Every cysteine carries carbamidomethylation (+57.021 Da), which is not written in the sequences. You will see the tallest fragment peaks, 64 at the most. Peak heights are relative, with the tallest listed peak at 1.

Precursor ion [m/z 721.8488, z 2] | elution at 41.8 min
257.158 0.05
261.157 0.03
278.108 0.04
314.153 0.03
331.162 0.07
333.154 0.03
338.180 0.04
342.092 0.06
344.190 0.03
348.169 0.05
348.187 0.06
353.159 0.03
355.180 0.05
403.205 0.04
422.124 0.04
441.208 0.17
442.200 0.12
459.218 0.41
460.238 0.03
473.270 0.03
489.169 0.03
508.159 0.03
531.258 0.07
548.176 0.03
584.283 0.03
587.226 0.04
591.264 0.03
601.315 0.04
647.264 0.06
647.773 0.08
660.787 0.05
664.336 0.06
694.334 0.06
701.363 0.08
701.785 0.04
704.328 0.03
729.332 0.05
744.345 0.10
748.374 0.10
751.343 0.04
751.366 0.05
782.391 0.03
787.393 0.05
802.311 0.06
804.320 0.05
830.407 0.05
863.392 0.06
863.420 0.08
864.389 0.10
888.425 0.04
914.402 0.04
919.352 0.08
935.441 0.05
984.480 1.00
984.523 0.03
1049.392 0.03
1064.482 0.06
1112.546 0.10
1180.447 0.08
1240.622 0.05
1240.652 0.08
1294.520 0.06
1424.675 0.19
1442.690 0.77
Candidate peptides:
* DSKQPGESYIYR (prob. 99%)
Mods: none
Precursor mass error: -0.5 ppm
Intensity explained: 52%
Observed mass: 1441.683 Da
Peak assignments:
b3 331.162
y2 338.180
b4-H2O 441.208
b4-NH3 442.200
b4 459.218
y11 2+ 664.336
y5 701.363
y6 830.407
y8 984.480
y9 1112.546
y10 1240.622
p 1442.690

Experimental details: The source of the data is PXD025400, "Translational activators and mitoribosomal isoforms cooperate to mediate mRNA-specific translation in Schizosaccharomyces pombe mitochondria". The sample under study is from Schizosaccharomyces pombe 927. The sample: material: mitochondria; extract: anti-cMyc immunoprecipitate. Protein cleavage by trypsin. Data acquired on timsTOF Pro.